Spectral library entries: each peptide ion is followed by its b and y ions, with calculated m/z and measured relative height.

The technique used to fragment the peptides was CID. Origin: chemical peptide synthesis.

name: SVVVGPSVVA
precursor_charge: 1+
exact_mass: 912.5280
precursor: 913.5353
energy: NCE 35
peaks:
- [385.245, 10, "b4"]
- [442.266, 20, "b5"]
- [472.277, 150, "y5"]
- [529.298, 430, "y6"]
- [539.319, 140, "b6"]
- [626.351, 80, "b7"]
- [628.366, 600, "y7"]
- [725.419, 950, "b8"]
- [727.435, 230, "y8"]
- [824.488, 1000, "b9"]
- [826.503, 30, "y9"]

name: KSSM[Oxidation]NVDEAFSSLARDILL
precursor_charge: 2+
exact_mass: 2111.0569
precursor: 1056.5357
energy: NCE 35
peaks:
- [629.398, 143, "y5"]
- [663.313, 95, "b6"]
- [700.435, 190, "y6"]
- [778.340, 381, "b7"]
- [813.519, 143, "y7"]
- [820.391, 95, "b15²⁺"]
- [877.904, 762, "b16²⁺"]
- [900.551, 238, "y8"]
- [907.383, 333, "b8"]
- [934.446, 762, "b17²⁺"]
- [978.420, 95, "b9"]
- [987.583, 381, "y9"]
- [990.988, 1000, "b18²⁺"]
- [992.488, 143, "y18²⁺"]
- [1125.488, 95, "b10"]
- [1134.652, 333, "y10"]
- [1205.689, 381, "y11"]
- [1212.520, 143, "b11"]
- [1299.552, 48, "b12"]
- [1334.731, 762, "y12"]
- [1412.636, 48, "b13"]
- [1449.758, 381, "y13"]
- [1548.827, 95, "y14"]
- [1662.870, 48, "y15"]

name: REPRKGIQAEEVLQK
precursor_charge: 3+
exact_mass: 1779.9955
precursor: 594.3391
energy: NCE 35
peaks:
- [275.171, 30, "y2"]
- [286.151, 90, "b2"]
- [388.255, 40, "y3"]
- [483.286, 30, "b8²⁺"]
- [487.324, 100, "y4"]
- [518.804, 20, "b9²⁺"]
- [529.298, 10, "y9²⁺"]
- [539.305, 30, "b4"]
- [557.809, 20, "y10²⁺"]
- [583.325, 170, "b10²⁺"]
- [616.366, 20, "y5"]
- [621.856, 10, "y11²⁺"]
- [647.847, 320, "b11²⁺"]
- [667.400, 10, "b5"]
- [697.381, 370, "b12²⁺"]
- [724.421, 10, "b6"]
- [745.409, 90, "y6"]
- [748.433, 120, "y13²⁺"]
- [753.923, 560, "b13²⁺"]
- [812.954, 20, "y14²⁺"]
- [816.446, 20, "y7"]
- [817.952, 1000, "b14²⁺"]

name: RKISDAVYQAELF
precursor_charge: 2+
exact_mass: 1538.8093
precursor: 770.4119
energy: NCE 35
peaks:
- [279.170, 40, "y2"]
- [398.287, 20, "b3"]
- [479.250, 20, "y4"]
- [485.319, 30, "b4"]
- [531.291, 40, "b9²⁺"]
- [566.809, 80, "b10²⁺"]
- [600.346, 140, "b5"]
- [607.309, 80, "y5"]
- [631.330, 340, "b11²⁺"]
- [671.383, 90, "b6"]
- [687.872, 1000, "b12²⁺"]
- [933.515, 120, "b8"]
- [940.477, 20, "y8"]
- [1061.574, 150, "b9"]
- [1132.611, 80, "b10"]
- [1261.654, 80, "b11"]

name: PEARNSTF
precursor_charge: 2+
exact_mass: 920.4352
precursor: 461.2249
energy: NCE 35
peaks:
- [166.086, 290, "y1"]
- [227.103, 220, "b2"]
- [267.134, 150, "y2"]
- [284.646, 40, "b5²⁺"]
- [298.140, 140, "b3"]
- [312.659, 50, "y5²⁺"]
- [328.162, 30, "b6²⁺"]
- [348.177, 80, "y6²⁺"]
- [354.166, 10, "y3"]
- [378.685, 1000, "b7²⁺"]
- [412.698, 90, "y7²⁺"]
- [454.241, 360, "b4"]
- [568.284, 110, "b5"]
- [624.310, 100, "y5"]
- [655.316, 40, "b6"]
- [695.347, 630, "y6"]
- [756.363, 320, "b7"]
- [824.390, 240, "y7"]

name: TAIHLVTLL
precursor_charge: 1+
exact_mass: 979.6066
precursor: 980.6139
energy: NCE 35
peaks:
- [423.235, 30, "b4"]
- [445.302, 10, "y4"]
- [536.319, 212, "b5"]
- [635.388, 434, "b6"]
- [695.445, 81, "y6"]
- [736.435, 303, "b7"]
- [808.529, 30, "y7"]
- [849.519, 1000, "b8"]
- [879.566, 10, "y8"]

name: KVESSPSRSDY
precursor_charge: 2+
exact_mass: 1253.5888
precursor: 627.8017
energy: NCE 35
peaks:
- [228.171, 40, "b2"]
- [357.213, 110, "b3"]
- [406.183, 10, "y7²⁺"]
- [436.235, 20, "b8²⁺"]
- [444.245, 20, "b4"]
- [479.751, 50, "b9²⁺"]
- [514.220, 10, "y9²⁺"]
- [531.277, 110, "b5"]
- [537.265, 1000, "b10²⁺"]
- [724.326, 380, "y6"]
- [811.358, 150, "y7"]
- [871.463, 10, "b8"]
- [898.390, 380, "y8"]
- [1027.433, 540, "y9"]
- [1126.501, 310, "y10"]

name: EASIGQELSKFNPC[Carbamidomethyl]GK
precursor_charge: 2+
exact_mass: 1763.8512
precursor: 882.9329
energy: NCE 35
peaks:
- [364.165, 80, "y3"]
- [461.218, 1000, "y4"]
- [469.232, 40, "y8²⁺"]
- [575.261, 400, "y5"]
- [586.283, 80, "b6"]
- [590.295, 80, "y10²⁺"]
- [652.828, 80, "b12²⁺"]
- [654.324, 200, "y11²⁺"]
- [682.835, 440, "y12²⁺"]
- [715.326, 120, "b7"]
- [722.329, 640, "y6"]
- [739.377, 800, "y13²⁺"]
- [781.369, 40, "b14²⁺"]
- [782.893, 720, "y14²⁺"]
- [809.880, 240, "b15²⁺"]
- [818.412, 680, "y15²⁺"]
- [828.410, 160, "b8"]
- [850.424, 600, "y7"]
- [937.456, 800, "y8"]
- [1043.537, 120, "b10"]
- [1050.540, 440, "y9"]
- [1179.583, 480, "y10"]
- [1190.605, 320, "b11"]
- [1304.648, 880, "b12"]
- [1307.641, 120, "y11"]
- [1364.663, 520, "y12"]
- [1401.701, 40, "b13"]
- [1561.732, 40, "b14"]

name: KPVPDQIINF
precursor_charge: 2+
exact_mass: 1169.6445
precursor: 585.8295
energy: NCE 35
peaks:
- [166.086, 20, "y1"]
- [226.155, 50, "b2"]
- [280.129, 360, "y2"]
- [325.223, 240, "b3"]
- [389.727, 40, "b7²⁺"]
- [393.213, 120, "y3"]
- [422.276, 30, "b4"]
- [446.269, 130, "b8²⁺"]
- [503.290, 440, "b9²⁺"]
- [506.297, 60, "y4"]
- [537.303, 180, "b5"]
- [634.356, 40, "y5"]
- [665.362, 120, "b6"]
- [749.383, 30, "y6"]
- [778.446, 360, "b7"]
- [846.436, 320, "y7"]
- [891.530, 1000, "b8"]
- [945.504, 70, "y8"]
- [1005.573, 210, "b9"]

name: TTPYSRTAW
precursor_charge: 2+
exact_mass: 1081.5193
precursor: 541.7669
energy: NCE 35
peaks:
- [203.103, 40, "b2"]
- [205.097, 20, "y1"]
- [439.722, 40, "b8²⁺"]
- [440.719, 1000, "y7²⁺"]
- [533.283, 50, "y4"]
- [620.315, 10, "y5"]
- [878.437, 40, "b8"]
- [880.431, 130, "y7"]